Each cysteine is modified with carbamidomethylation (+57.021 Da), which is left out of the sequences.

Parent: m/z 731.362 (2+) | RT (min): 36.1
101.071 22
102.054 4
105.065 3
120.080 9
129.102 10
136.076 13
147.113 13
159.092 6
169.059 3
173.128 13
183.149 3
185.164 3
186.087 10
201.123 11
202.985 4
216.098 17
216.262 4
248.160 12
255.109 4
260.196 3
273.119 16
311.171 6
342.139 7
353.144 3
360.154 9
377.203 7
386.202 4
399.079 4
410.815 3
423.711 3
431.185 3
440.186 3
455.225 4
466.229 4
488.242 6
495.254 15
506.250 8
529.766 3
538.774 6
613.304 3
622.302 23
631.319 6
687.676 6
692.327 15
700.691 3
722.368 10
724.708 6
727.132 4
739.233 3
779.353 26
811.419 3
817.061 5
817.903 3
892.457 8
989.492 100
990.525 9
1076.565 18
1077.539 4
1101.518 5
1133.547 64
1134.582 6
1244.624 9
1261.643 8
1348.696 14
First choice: LSQGSPLSWEETK
Estimated confidence: 99%
Mods: none; Calculated mass: 1460.7147 Da; Intensity explained: 71%; Cleavages seen: 11 of 12; Protein's organism: Homo sapiens; Residues whose order the peaks leave open: L1-S2
Marked peaks:
y8: 989.492
y10: 1133.547
y6: 779.353
y11-H2O²⁺: 622.302
Q immonium: 101.071
int SQ: 216.098
int SQG: 273.119
y5: 692.327
y8²⁺: 495.254
a2: 173.128
y1: 147.113
y2: 248.160
b2: 201.123
y1-H2O: 129.102
int QG: 186.087
precursor-H2O²⁺: 722.368
int SQGS: 360.154
y4: 506.250
y7: 892.457
y3: 377.203
y9²⁺: 538.774
b3-H2O: 311.171
y11²⁺: 631.319
y4-H2O: 488.242
W immonium: 159.092
E immonium: 102.054
b4: 386.202
b5-H2O: 455.225
int SQG-H2O: 255.109
y9-H2O²⁺: 529.766

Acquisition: The sample was taken from Homo sapiens. Acquired with HCD fragmentation.